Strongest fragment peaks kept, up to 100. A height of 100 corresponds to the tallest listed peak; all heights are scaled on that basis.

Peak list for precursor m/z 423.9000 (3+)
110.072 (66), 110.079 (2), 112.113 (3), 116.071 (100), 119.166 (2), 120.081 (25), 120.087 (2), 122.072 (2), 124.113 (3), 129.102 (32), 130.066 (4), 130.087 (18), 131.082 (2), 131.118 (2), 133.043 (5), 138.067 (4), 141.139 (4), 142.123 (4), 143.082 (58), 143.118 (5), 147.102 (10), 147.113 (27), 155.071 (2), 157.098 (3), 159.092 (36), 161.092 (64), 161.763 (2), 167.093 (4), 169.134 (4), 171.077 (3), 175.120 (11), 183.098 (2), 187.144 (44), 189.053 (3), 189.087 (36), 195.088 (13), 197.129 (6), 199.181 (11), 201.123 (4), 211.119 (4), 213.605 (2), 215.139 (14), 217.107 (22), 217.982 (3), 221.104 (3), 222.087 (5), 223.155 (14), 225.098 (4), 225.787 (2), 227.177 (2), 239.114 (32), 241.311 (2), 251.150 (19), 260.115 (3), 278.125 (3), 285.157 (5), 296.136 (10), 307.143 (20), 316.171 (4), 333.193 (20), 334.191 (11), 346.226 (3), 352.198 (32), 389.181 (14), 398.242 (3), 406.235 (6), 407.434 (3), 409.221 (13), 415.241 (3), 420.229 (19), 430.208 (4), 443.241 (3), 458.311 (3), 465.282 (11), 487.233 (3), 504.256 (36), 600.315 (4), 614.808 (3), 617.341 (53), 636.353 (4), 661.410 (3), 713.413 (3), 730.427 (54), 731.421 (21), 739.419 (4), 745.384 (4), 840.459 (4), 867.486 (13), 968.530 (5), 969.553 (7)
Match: STITHLLGNWK
Confidence: 90%
Could also be: none close
Modifications: none; Chemical formula: C58H92N16O16; Intensity explained: 46%; Bonds covered: 8 of 10; Protein: Espin-like protein (ESPNL, Q6ZVH7); Taxon: Homo sapiens; Measured neutral mass: 1268.678 Da; Stretches of unproven order: S1-T2, G8-N9
Fragment ions: [(110.07, "immonium H"), (129.10, "y1-H2O+"), (130.09, "y1-NH3+"), (147.11, "y1+"), (159.09, "immonium W"), (161.09, "a2+"), (171.08, "b2-H2O+"), (189.09, "b2+"), (285.16, "int(LGN)"), (333.19, "y2+"), (334.19, "int(ITH-H2O)"), (352.20, "int(ITH)"), (398.24, "int(LLGN)"), (430.21, "y3-NH3+"), (465.28, "int(ITHL)"), (487.23, "y4-NH3+"), (504.26, "y4+"), (600.32, "y5-NH3+"), (617.34, "y5+"), (730.43, "y6+"), (867.49, "y7+"), (968.53, "y8+")]

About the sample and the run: Taxonomy: Homo sapiens. Experimental condition: strain: HEK293T; material: cells; method: Q Exactive, data-dependent MS/MS. Proteolysis was carried out with trypsin. Peptides were fragmented with HCD.